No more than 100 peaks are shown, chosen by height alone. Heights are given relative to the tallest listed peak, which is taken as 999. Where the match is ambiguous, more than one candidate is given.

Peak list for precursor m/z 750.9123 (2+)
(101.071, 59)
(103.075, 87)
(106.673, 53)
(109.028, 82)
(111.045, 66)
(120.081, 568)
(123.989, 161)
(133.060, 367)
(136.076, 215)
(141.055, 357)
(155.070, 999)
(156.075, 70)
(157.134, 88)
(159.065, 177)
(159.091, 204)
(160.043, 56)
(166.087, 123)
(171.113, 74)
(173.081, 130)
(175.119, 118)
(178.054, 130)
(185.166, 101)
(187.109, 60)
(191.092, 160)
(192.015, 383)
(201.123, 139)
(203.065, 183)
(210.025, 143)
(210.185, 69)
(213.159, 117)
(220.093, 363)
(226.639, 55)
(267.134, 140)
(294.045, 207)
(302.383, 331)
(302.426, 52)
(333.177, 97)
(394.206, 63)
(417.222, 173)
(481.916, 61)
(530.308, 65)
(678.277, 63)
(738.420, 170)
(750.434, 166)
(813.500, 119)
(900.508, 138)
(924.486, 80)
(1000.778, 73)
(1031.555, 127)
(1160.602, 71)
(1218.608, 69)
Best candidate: LGLGEMSGLLLGGQR
Confidence: 90%
Error: -2.0 ppm
Neutral mass: 1499.810 Da
Order not fixed by the main ion series: L1-G2, L3-G4, G8-L10, G12-Q14
Fragment matches:
101.071 → Q immonium
171.113 → b2
175.119 → y1
417.222 → y4
530.308 → y5
813.500 → y8
900.508 → y9
1031.555 → y10
1160.602 → y11

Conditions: Digestion enzyme: trypsin. MS used: Orbitrap Fusion. Fragment m/z values are singly charged equivalents where a charge could be assigned, and as recorded otherwise.